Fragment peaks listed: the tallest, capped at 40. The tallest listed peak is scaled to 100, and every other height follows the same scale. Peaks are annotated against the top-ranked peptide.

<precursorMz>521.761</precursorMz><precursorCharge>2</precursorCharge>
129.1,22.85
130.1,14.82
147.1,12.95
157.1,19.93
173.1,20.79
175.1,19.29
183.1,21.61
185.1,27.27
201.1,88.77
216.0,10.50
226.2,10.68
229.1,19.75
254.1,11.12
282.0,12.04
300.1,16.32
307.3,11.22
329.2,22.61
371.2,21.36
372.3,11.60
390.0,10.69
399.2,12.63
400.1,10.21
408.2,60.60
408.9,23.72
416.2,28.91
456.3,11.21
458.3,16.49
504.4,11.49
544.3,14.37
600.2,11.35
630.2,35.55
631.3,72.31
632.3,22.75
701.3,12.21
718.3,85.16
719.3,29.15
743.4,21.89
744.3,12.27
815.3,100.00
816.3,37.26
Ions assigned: nothing assigned
Proposed peptide: unknown
Precursor neutral mass: 1041.507 Da

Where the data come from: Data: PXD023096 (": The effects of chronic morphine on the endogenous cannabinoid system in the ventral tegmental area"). Organism: Rattus norvegicus. Sample conditions: strain: Sprague Dawley; material: ventral tegmental area tissue; extract: RIPA lysate, SDS-PAGE in-gel trypsin digest. The instrument was Orbitrap Fusion Lumos. Fragments were measured at unit resolution, so match them within 0.5 m/z.